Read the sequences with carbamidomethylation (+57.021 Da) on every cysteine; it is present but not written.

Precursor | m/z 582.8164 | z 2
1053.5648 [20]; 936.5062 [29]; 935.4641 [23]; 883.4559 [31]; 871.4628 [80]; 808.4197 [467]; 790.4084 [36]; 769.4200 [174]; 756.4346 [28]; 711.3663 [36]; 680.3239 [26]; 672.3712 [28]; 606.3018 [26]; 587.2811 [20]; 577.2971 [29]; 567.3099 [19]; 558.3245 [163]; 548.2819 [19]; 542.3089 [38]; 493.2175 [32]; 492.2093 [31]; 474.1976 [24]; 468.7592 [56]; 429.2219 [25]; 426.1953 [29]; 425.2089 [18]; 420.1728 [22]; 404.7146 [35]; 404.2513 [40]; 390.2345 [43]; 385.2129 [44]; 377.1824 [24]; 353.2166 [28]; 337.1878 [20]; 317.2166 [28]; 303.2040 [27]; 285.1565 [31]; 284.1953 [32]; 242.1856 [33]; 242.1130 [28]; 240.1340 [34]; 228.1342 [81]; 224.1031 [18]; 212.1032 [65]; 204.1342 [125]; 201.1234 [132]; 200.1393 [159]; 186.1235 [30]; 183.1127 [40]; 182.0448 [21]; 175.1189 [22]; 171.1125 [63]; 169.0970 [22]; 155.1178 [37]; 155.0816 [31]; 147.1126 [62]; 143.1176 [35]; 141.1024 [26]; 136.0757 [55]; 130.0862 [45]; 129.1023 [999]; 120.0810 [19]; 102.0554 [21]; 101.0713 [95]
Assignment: DLKPGSYSLGK
Estimated probability: 99%
Also possible: none in contention
Molecular formula: C52H85N13O17
Theoretical neutral mass: 1163.6186 Da
Precursor error: -0.3 ppm
Share of listed intensity explained: 54%
Cleavages seen: 8 of 10
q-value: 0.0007
Protein: 33kDa oxygen evolving protein of photosystem II (D9Q98_002581, A0A9D4TTL9)
Residues: 92-102
Protein's organism: Chlorella vulgaris
Measured neutral mass: 1163.618 Da
Residues whose order the peaks leave open: D1-L2, G5-S6
Matched peaks:
147.11: y1
204.13: y2
317.22: y3
404.25: y4
567.31: y5
711.37: y7
808.42: y8
404.71: y8++
936.51: y9
468.76: y9++
129.10: y1-H2O
130.09: y1-NH3
186.12: y2-H2O
790.41: y8-H2O
201.12: a2
224.10: int(PGS-H2O)
242.11: int(PGS)
492.21: int(PGSYS)
136.08: imm(Y)

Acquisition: The sample was sourced from Chlorella vulgaris. Recorded for this sample: material: whole cells; treatment: spark discharge; extract: pellet; time: directly processed. Digestion enzyme: trypsin. Mass spectrometer: Q Exactive. Fragmentation method: HCD.